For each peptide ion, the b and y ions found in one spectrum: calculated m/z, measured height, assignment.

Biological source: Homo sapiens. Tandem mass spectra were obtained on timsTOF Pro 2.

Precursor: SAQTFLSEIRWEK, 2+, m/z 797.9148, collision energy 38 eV
[287.14,87] b3;
[388.18,50] b4;
[462.23,74] y3;
[535.25,98] b5;
[618.34,60] y4;
[648.34,100] b6;
[731.42,45] y5;
[735.37,60] b7;
[860.46,90] y6;
[947.49,44] y7;
[1060.58,93] y8;
[1133.59,51] b10;
[1207.65,35] y9;
[1308.69,29] y10;
[1319.67,60] b11

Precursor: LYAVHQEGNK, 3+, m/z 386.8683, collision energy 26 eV
[318.18,7] y3;
[356.67,100] y6++;
[406.21,32] y7++;
[441.73,32] y8++;
[447.22,53] y4;
[447.26,6] b4;
[523.26,31] y9++;
[575.28,38] y5;
[712.34,52] y6;
[712.38,13] b6;
[811.41,23] y7;
[882.44,26] y8

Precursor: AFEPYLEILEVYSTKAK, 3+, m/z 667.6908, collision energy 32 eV
[219.11,57] b2;
[346.24,30] y3;
[348.16,35] b3;
[349.20,41] y6++;
[398.73,3] y7++;
[445.21,32] b4;
[534.32,27] y5;
[576.34,25] y10++;
[608.27,23] b5;
[640.86,50] y11++;
[697.39,30] y6;
[697.40,35] y12++;
[721.36,10] b6;
[796.46,27] y7;
[827.46,100] y14++;
[891.98,35] y15++;
[892.46,50] b15++;
[925.50,9] y8;
[927.98,37] b16++;
[965.51,16] y16++;
[1038.58,38] y9;
[1151.67,9] y10;
[1280.71,13] y11

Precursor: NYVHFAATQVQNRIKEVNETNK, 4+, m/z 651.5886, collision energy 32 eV
[261.16,34] y2;
[352.68,26] y6++;
[362.20,31] y3;
[377.18,62] b3;
[481.25,26] y8++;
[491.25,38] y4;
[514.24,18] b4;
[566.28,27] b10++;
[605.29,26] y5;
[630.31,14] b11++;
[661.31,35] b5;
[672.87,47] y11++;
[704.36,31] y6;
[732.35,17] b6;
[736.89,100] y12++;
[786.43,43] y13++;
[803.38,17] b7;
[821.93,19] b14++;
[833.40,13] y7;
[850.46,22] y14++;
[900.98,32] y15++;
[904.43,37] b8;
[961.49,22] y8;
[972.02,44] y17++;
[1032.49,20] b9;
[1045.55,25] y18++;
[1131.56,34] b10

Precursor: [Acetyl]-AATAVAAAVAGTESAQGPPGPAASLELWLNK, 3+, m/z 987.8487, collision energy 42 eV
[261.16,57] y2;
[357.18,44] b4;
[374.24,48] y3;
[456.25,38] b5;
[527.28,68] b6;
[560.32,35] y4;
[598.32,37] b7;
[669.36,100] b8;
[673.40,40] y5;
[746.91,53] y14++;
[768.43,67] b9;
[775.42,50] y15++;
[802.45,49] y6;
[839.45,27] y16++;
[839.46,37] b10;
[874.97,32] y17++;
[896.48,31] b11;
[915.53,9] y7;
[918.49,55] y18++;
[997.53,17] b12;
[1002.56,36] y8;
[1062.04,54] y21++;
[1073.60,16] y9;
[1097.56,37] y22++;
[1144.64,36] y10;
[1147.09,38] y23++;
[1182.61,50] y24++;
[1218.13,34] y25++;
[1241.69,33] y11;
[1253.65,51] y26++;
[1298.71,26] y12;
[1303.18,21] y27++;
[1338.70,37] y28++;
[1395.76,25] y13;
[1492.82,5] y14;
[1549.84,20] y15

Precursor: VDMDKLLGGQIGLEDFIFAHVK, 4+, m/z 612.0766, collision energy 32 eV
[215.10,48] b2;
[346.14,62] b3;
[383.24,34] y3;
[454.28,80] y4;
[461.17,23] b4;
[529.27,80] b10++;
[553.29,57] y9++;
[601.35,60] y5;
[614.32,81] b12++;
[638.34,69] y11++;
[670.87,85] b13++;
[694.88,100] y12++;
[702.35,36] b6;
[714.43,52] y6;
[792.90,65] b15++;
[815.43,90] b7;
[861.50,8] y7;
[872.45,31] b8;
[872.48,10] y16++;
[929.48,54] b9;
[976.53,54] y8;
[996.51,49] b18++;
[1057.53,57] b10;
[1100.56,38] b20++;
[1105.57,27] y9;
[1170.62,18] b11;
[1173.61,43] y21++;
[1218.65,40] y10;
[1227.64,30] b12;
[1275.67,14] y11;
[1340.72,32] b13

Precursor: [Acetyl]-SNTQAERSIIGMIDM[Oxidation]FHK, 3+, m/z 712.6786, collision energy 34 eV
[345.14,87] b3;
[415.19,79] b7++;
[431.24,44] y3;
[458.71,100] b8++;
[469.22,67] y7++;
[473.20,74] b4;
[497.73,57] y8++;
[515.25,84] b9++;
[544.24,76] b5;
[554.27,63] y9++;
[571.79,38] b10++;
[578.28,13] y4;
[693.30,70] y5;
[796.90,7] y13++;
[806.39,51] y6;
[829.38,88] b7;
[832.42,97] y14++;
[896.45,60] y15++;
[916.41,43] b8;
[937.43,57] y7;
[946.97,60] y16++;
[994.45,53] y8;
[995.46,48] b17++;
[1029.50,41] b9;
[1107.53,17] y9;
[1142.58,36] b10;
[1199.60,62] b11;
[1307.65,36] y11;
[1330.64,40] b12

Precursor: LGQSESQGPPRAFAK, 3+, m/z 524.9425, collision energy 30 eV
[299.17,27] b3;
[365.22,22] y3;
[386.20,30] b4;
[422.25,29] y8++;
[436.26,49] y4;
[486.27,17] y9++;
[529.79,49] y10++;
[594.31,72] y11++;
[604.80,37] b12++;
[637.83,95] y12++;
[689.41,25] y6;
[701.86,37] y13++;
[713.86,35] b14++;
[730.34,32] b7;
[730.37,100] y14++;
[786.46,37] y7;
[843.48,36] y8;
[971.54,72] y9;
[1058.57,28] y10;
[1137.56,22] b11;
[1187.62,10] y11;
[1274.65,24] y12

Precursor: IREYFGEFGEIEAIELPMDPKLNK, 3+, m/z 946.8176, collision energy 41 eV
[599.39,56] y5;
[671.33,43] b11++;
[771.37,89] b13++;
[892.43,58] b15++;
[942.51,94] y8;
[948.97,62] b16++;
[1055.59,100] y9;
[1228.56,88] b10;
[1341.65,49] b11;
[1368.76,96] y12

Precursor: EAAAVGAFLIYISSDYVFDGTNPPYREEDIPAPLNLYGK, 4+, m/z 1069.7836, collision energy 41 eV
[343.16,36] b4;
[442.23,66] b5;
[486.78,68] y9++;
[499.25,28] b6;
[570.29,44] b7;
[665.36,30] y12++;
[717.36,52] b8;
[804.46,34] y7;
[830.44,100] b9;
[943.52,28] b10;
[972.55,47] y9;
[986.51,36] y17++;
[1106.59,49] b11;
[1122.57,33] y20++;
[1253.62,60] y22++;
[1303.15,39] y23++;
[1384.68,37] y24++;
[1442.20,40] y25++;
[1485.71,52] y26++;
[1529.23,43] y27++

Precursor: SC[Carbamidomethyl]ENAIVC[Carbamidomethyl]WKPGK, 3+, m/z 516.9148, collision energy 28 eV
[248.07,80] b2;
[301.19,57] y3;
[377.11,68] b3;
[429.28,62] y4;
[437.73,55] y7++;
[491.16,32] b4;
[494.28,33] y8++;
[529.79,57] y9++;
[562.19,85] b5;
[586.82,72] y10++;
[615.36,65] y5;
[651.34,100] y11++;
[675.28,49] b6;
[775.39,68] y6;
[874.46,98] y7;
[934.38,70] b8;
[987.54,6] y8;
[1058.58,26] y9

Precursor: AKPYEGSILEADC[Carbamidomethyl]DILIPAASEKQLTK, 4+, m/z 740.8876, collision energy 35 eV
[200.14,21] b2;
[489.30,30] y4;
[536.80,83] y10++;
[544.78,53] b10++;
[580.30,50] b11++;
[593.35,32] y11++;
[646.32,33] b6;
[649.89,45] y12++;
[706.43,38] y13++;
[733.35,21] b7;
[746.44,32] y6;
[763.94,18] y14++;
[833.47,33] y7;
[843.96,47] y15++;
[846.44,100] b8;
[901.47,21] y16++;
[904.51,39] y8;
[936.99,32] y17++;
[959.52,9] b9;
[975.55,16] y9;
[993.50,9] b18++;
[1001.51,33] y18++;
[1064.54,16] b20++;
[1072.60,57] y10;
[1088.56,10] b10;
[1159.60,12] b11;
[1172.57,33] b22++;
[1298.77,28] y12;
[1549.68,17] b14

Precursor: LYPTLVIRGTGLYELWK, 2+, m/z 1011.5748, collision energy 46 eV
[333.19,51] y2;
[446.28,66] y3;
[687.41,18] b6;
[908.49,25] y7;
[1013.61,100] b9;
[1576.87,11] b14;
[1689.96,45] b15

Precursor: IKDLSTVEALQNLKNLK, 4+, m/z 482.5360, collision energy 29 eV
[357.21,100] b3;
[374.24,36] y3;
[470.30,52] b4;
[502.33,47] y4;
[521.32,71] y9++;
[585.85,74] y10++;
[599.84,28] b11++;
[615.42,26] y5;
[656.86,72] b12++;
[658.38,25] b6;
[685.90,23] y12++;
[729.46,7] y6;
[857.52,45] y7;
[957.53,35] b9;
[970.60,27] y8